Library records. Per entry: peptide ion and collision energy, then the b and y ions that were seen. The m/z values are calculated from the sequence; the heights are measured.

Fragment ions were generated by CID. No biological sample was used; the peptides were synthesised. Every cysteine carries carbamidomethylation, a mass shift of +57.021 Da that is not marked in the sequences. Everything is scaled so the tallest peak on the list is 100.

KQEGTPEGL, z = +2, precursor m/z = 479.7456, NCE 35
189.1234 <13> = y2, 222.1161 <2> = b4 2+, 257.1608 <5> = b2, 318.1660 <2> = y3,
386.2034 <19> = b3, 414.1983 <8> = b8 2+, 415.2187 <100> = y4, 443.2249 <6> = b4,
516.2664 <5> = y5, 544.2725 <94> = b5, 573.2878 <16> = y6, 641.3253 <2> = b6,
702.3304 <18> = y7, 770.3679 <35> = b7, 827.3893 <15> = b8

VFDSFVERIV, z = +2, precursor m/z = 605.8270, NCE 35
231.1703 <6> = y2, 247.1441 <10> = b2, 362.1711 <8> = b3, 387.2714 <14> = y3,
449.2031 <12> = b4, 482.7585 <4> = y8 2+, 490.7455 <96> = b8 2+, 516.3140 <27> = y4,
547.2875 <100> = b9 2+, 556.2928 <16> = y9 2+, 596.2715 <43> = b5, 615.3824 <29> = y5,
695.3399 <12> = b6, 762.4509 <10> = y6, 824.3825 <10> = b7, 849.4828 <12> = y7,
964.5098 <25> = y8, 980.4836 <33> = b8, 1093.5676 <14> = b9

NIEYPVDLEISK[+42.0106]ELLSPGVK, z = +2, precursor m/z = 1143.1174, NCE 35
357.1768 <11> = b3, 400.2554 <41> = y4, 487.2875 <67> = y5, 520.2402 <15> = b4,
600.3715 <14> = y6, 617.2930 <1> = b5, 713.4556 <14> = y7, 716.3614 <5> = b6,
831.3883 <5> = b7, 842.4982 <22> = y8, 843.4352 <8> = b14 2+, 883.5009 <20> = y16 2+,
899.9773 <1> = b15 2+, 943.4933 <1> = b16 2+, 944.4724 <10> = b8, 965.0326 <69> = y17 2+,
992.0197 <1> = b17 2+, 1012.6037 <18> = y9, 1020.5304 <5> = b18 2+, 1029.5540 <8> = y18 2+,
1070.0646 <2> = b19 2+, 1073.5150 <12> = b9, 1099.6357 <55> = y10, 1186.5990 <16> = b10,
1212.7198 <27> = y11, 1273.6311 <6> = b11, 1341.7625 <33> = y12, 1443.7366 <8> = b12,
1454.8464 <19> = y13, 1569.8734 <20> = y14, 1572.7792 <14> = b13, 1668.9418 <6> = y15,
1685.8633 <11> = b14, 1765.9946 <100> = y16, 1798.9473 <38> = b15, 1885.9794 <25> = b16,
1929.0579 <8> = y17

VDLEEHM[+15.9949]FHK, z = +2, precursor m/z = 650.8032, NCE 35
215.1026 <3> = b2, 284.1717 <2> = y2, 328.1867 <4> = b3, 358.1709 <5> = y5 2+,
422.6922 <2> = y6 2+, 431.2401 <5> = y3, 457.2293 <4> = b4, 487.2134 <5> = y7 2+,
509.2209 <2> = b8 2+, 543.7555 <100> = y8 2+, 578.2755 <24> = y4, 586.2719 <70> = b5,
601.2690 <16> = y9 2+, 715.3344 <20> = y5, 723.3308 <9> = b6, 844.3770 <15> = y6,
870.3662 <5> = b7, 973.4196 <5> = y7, 1017.4346 <6> = b8, 1086.5037 <3> = y8,
1154.4935 <9> = b9

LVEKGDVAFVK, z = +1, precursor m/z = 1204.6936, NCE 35
393.2496 <1> = y3, 464.2867 <5> = y4, 563.3552 <17> = y5, 642.3457 <11> = b6,
678.3821 <5> = y6, 735.4036 <16> = y7, 741.4141 <21> = b7, 812.4512 <23> = b8,
863.4985 <28> = y8, 959.5197 <47> = b9, 992.5411 <10> = y9, 1058.5880 <100> = b10,
1091.6095 <1> = y10

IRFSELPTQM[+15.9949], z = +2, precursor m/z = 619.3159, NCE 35
270.1924 <3> = b2, 294.1118 <3> = y2, 395.1595 <2> = y3, 492.2122 <81> = y4,
504.2929 <2> = b4, 536.7929 <3> = b9 2+, 605.2963 <13> = y5, 633.3355 <16> = b5,
746.4196 <100> = b6, 843.4723 <2> = b7, 944.5200 <6> = b8, 968.4393 <4> = y8,
1072.5786 <13> = b9

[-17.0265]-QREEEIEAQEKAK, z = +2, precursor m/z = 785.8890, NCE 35
268.1404 <4> = b2, 346.2449 <7> = y3, 397.1830 <3> = b3, 449.2010 <2> = b7 2+,
458.7585 <3> = y8 2+, 475.2875 <5> = y4, 526.2256 <12> = b4, 603.3461 <3> = y5,
613.2702 <3> = b10 2+, 655.2682 <29> = b5, 674.3832 <24> = y6, 677.3177 <2> = b11 2+,
712.8362 <100> = b12 2+, 768.3522 <36> = b6, 803.4258 <9> = y7, 897.3948 <61> = b7,
916.5098 <12> = y8, 968.4319 <27> = b8, 1045.5524 <9> = y9, 1096.4906 <42> = b9,
1174.5950 <3> = y10, 1225.5331 <67> = b10, 1303.6376 <4> = y11, 1353.6281 <24> = b11,
1424.6652 <3> = b12

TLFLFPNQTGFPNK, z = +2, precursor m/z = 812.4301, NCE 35
261.1557 <1> = y2, 358.2085 <14> = y3, 362.2074 <11> = b3, 475.2915 <10> = b4,
501.7538 <2> = y9 2+, 505.2769 <3> = y4, 562.2984 <4> = y5, 575.2880 <5> = y10 2+,
622.3599 <22> = b5, 631.8300 <2> = y11 2+, 663.3461 <4> = y6, 705.3643 <28> = y12 2+,
719.4127 <1> = b6, 905.4476 <3> = y8, 961.5142 <3> = b8, 1002.5003 <100> = y9,
1062.5619 <3> = b9, 1119.5834 <2> = b10, 1149.5687 <45> = y10, 1262.6528 <10> = y11,
1266.6517 <24> = b11, 1409.7212 <3> = y12, 1477.7474 <2> = b13